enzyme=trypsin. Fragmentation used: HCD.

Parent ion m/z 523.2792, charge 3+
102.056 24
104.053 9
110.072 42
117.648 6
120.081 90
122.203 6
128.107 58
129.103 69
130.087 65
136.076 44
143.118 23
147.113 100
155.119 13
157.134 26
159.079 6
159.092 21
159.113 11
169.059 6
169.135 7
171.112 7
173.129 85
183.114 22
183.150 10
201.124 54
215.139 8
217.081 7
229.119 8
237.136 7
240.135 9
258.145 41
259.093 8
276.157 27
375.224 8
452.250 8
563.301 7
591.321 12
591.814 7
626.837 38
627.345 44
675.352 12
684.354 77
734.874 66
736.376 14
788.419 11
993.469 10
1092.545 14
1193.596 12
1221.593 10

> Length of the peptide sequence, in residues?
Its length is 14 residues.

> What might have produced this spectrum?
  VTDAFARLMSTVEK, 99%

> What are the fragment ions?
102.056 = Imm-E; 104.053 = Imm-M; 120.081 = Imm-F; 129.103 = y1-H2O; 130.087 = y1-NH3; 147.113 = y1; 173.129 = a2; 183.114 = b2-H2O; 201.124 = b2; 217.081 = int(TD); 229.119 = int(VE); 258.145 = y2-H2O; 276.157 = y2; 375.224 = y3; 563.301 = y5; 591.321 = y10^2; 626.837 = y11^2; 675.352 = y12-H2O^2; 684.354 = y12^2; 734.874 = y13^2; 1092.545 = b10; 1193.596 = b11

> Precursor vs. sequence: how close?
m/z calculated: 523.2765. Resulting error: +5.2 ppm.

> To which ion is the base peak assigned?
That's y1 at m/z 147.113, in other words the last residue (K), charge 1+.